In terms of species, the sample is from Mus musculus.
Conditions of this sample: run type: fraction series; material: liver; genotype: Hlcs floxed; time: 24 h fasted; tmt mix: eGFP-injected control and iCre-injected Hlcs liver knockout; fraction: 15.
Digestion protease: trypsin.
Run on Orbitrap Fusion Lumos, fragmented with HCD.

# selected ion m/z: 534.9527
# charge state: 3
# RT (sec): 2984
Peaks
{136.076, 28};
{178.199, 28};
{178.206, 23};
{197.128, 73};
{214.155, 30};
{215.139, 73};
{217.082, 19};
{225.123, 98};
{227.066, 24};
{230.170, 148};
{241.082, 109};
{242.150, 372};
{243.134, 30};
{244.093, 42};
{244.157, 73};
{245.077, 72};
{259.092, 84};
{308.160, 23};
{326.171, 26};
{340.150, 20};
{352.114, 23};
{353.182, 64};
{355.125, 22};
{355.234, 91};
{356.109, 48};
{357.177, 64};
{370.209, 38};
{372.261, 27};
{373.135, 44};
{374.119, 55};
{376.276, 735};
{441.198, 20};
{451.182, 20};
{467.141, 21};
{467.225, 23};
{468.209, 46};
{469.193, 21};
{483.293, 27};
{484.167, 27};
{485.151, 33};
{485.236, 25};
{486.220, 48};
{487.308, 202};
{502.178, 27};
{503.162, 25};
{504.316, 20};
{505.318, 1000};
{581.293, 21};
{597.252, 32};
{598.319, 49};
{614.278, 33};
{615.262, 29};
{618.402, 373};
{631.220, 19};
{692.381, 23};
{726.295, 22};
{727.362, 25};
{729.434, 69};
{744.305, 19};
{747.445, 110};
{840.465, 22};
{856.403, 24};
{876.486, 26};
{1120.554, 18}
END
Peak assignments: y1 +K[TMT6plex] 376.276, y2 +E 505.318, y3 +L 618.402, y4 +E 747.445, y5 +E 876.486, y7 +DE 1120.554, b2 +IQ 242.150, b3 +L 355.234, b4 +Q 483.293, b5 +D 598.319, b6 +E 727.362, b7 +E 856.403, y2-H2O 487.308, y2-H2O++ 244.157, y4-H2O 729.434, b2-NH3 225.123, b5-NH3 581.293, a2 214.155, internal EL-CO 215.139, internal DE-CO 217.082, internal DE-H2O 227.066, internal EE-H2O 241.082, internal EL 243.134, internal QD 244.093, internal DE 245.077, internal EE 259.092, internal QDE-H2O 355.125, internal DEE-H2O 356.109, internal LQD 357.177, internal QLQ 370.209, internal QDE 373.135, internal DEE 374.119, internal QLQD 485.236, internal LQDE 486.220, internal QDEE 502.178, internal DEEE 503.162, intact tag 230.170
First choice: IQLQDEEELEK[TMT6plex]
Posterior probability: 99%
Formula: C66[13C]4H116N15[15N]O26
Calculated monoisotopic mass: 1601.8351 Da
Backbone bonds with an ion: 9 of 10
From protein: Cytochrome P450 4A12A (Cyp4a12a, Q91WL5)
Species: Mus musculus